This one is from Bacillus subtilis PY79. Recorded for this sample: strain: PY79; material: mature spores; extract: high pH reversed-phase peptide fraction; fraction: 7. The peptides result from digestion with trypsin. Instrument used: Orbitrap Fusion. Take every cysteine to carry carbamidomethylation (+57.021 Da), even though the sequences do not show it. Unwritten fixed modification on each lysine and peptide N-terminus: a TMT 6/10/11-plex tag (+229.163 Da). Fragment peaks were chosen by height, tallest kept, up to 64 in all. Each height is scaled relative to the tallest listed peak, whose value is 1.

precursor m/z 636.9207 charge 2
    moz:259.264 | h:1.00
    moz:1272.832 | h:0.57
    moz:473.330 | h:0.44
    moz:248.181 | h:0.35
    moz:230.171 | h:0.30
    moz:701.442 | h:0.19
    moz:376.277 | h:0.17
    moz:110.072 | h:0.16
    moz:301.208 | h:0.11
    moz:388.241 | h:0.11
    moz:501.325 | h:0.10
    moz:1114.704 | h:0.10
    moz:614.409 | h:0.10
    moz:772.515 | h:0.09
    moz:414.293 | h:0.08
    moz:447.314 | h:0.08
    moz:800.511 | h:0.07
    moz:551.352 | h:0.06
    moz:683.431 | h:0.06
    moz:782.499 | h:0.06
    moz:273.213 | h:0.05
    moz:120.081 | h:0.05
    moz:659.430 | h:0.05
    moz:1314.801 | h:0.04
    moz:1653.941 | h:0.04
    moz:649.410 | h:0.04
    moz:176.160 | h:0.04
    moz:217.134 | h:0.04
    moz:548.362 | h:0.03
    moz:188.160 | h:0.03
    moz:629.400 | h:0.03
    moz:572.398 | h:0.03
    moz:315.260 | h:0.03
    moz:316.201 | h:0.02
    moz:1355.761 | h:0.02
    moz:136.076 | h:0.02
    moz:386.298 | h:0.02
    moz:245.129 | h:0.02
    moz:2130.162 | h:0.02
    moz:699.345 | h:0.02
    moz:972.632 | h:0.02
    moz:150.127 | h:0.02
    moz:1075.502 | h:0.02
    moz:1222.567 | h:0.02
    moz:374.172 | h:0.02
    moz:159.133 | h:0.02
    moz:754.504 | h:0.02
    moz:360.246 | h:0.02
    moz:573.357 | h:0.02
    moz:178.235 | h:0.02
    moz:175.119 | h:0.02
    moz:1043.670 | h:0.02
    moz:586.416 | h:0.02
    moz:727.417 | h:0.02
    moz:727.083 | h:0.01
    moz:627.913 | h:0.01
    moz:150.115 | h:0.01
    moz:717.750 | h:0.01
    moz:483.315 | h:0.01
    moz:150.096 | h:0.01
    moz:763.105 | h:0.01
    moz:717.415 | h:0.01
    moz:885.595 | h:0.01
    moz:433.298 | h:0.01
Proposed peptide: ASILSVPK
Confidence: 99%
PTMs: only the fixed ones
Calculated mass: 1271.8219 Da
Mass error: +3.9 ppm
Explained intensity: 50%
Cleavages seen: 7 of 7
Protein: L-cystine transport system permease protein TcyB (tcyB, P42200)
Protein's organism: Bacillus subtilis
Neutral mass: 1271.827 Da
Order taken from the database: none
Ion assignments:
    moz:259.264 | h:1.00 | assignment:n/a
    moz:1272.832 | h:0.57 | assignment:parent+
    moz:473.330 | h:0.44 | assignment:y2+
    moz:248.181 | h:0.35 | assignment:n/a
    moz:230.171 | h:0.30 | assignment:tag ion
    moz:701.442 | h:0.19 | assignment:b5+
    moz:376.277 | h:0.17 | assignment:y1+
    moz:110.072 | h:0.16 | assignment:n/a
    moz:301.208 | h:0.11 | assignment:b1+
    moz:388.241 | h:0.11 | assignment:b2+
    moz:501.325 | h:0.10 | assignment:b3+
    moz:1114.704 | h:0.10 | assignment:n/a
    moz:614.409 | h:0.10 | assignment:b4+
    moz:772.515 | h:0.09 | assignment:y5+
    moz:414.293 | h:0.08 | assignment:n/a
    moz:447.314 | h:0.08 | assignment:n/a
    moz:800.511 | h:0.07 | assignment:b6+
    moz:551.352 | h:0.06 | assignment:n/a
    moz:683.431 | h:0.06 | assignment:b5-H2O+
    moz:782.499 | h:0.06 | assignment:b6-H2O+
    moz:273.213 | h:0.05 | assignment:a1+
    moz:120.081 | h:0.05 | assignment:n/a
    moz:659.430 | h:0.05 | assignment:y4+
    moz:1314.801 | h:0.04 | assignment:n/a
    moz:1653.941 | h:0.04 | assignment:n/a
    moz:649.410 | h:0.04 | assignment:n/a
    moz:176.160 | h:0.04 | assignment:n/a
    moz:217.134 | h:0.04 | assignment:n/a
    moz:548.362 | h:0.03 | assignment:n/a
    moz:188.160 | h:0.03 | assignment:n/a
    moz:629.400 | h:0.03 | assignment:n/a
    moz:572.398 | h:0.03 | assignment:y3+
    moz:315.260 | h:0.03 | assignment:n/a
    moz:316.201 | h:0.02 | assignment:n/a
    moz:1355.761 | h:0.02 | assignment:n/a
    moz:136.076 | h:0.02 | assignment:n/a
    moz:386.298 | h:0.02 | assignment:n/a
    moz:245.129 | h:0.02 | assignment:n/a
    moz:2130.162 | h:0.02 | assignment:n/a
    moz:699.345 | h:0.02 | assignment:n/a
    moz:972.632 | h:0.02 | assignment:y7+
    moz:150.127 | h:0.02 | assignment:n/a
    moz:1075.502 | h:0.02 | assignment:n/a
    moz:1222.567 | h:0.02 | assignment:n/a
    moz:374.172 | h:0.02 | assignment:n/a
    moz:159.133 | h:0.02 | assignment:n/a
    moz:754.504 | h:0.02 | assignment:y5-H2O+
    moz:360.246 | h:0.02 | assignment:a2+
    moz:573.357 | h:0.02 | assignment:n/a
    moz:178.235 | h:0.02 | assignment:n/a
    moz:175.119 | h:0.02 | assignment:n/a
    moz:1043.670 | h:0.02 | assignment:n/a
    moz:586.416 | h:0.02 | assignment:a4+
    moz:727.417 | h:0.02 | assignment:n/a
    moz:727.083 | h:0.01 | assignment:n/a
    moz:627.913 | h:0.01 | assignment:parent-H2O++
    moz:150.115 | h:0.01 | assignment:n/a
    moz:717.750 | h:0.01 | assignment:n/a
    moz:483.315 | h:0.01 | assignment:b3-H2O+
    moz:150.096 | h:0.01 | assignment:n/a
    moz:763.105 | h:0.01 | assignment:n/a
    moz:717.415 | h:0.01 | assignment:n/a
    moz:885.595 | h:0.01 | assignment:y6+
    moz:433.298 | h:0.01 | assignment:n/a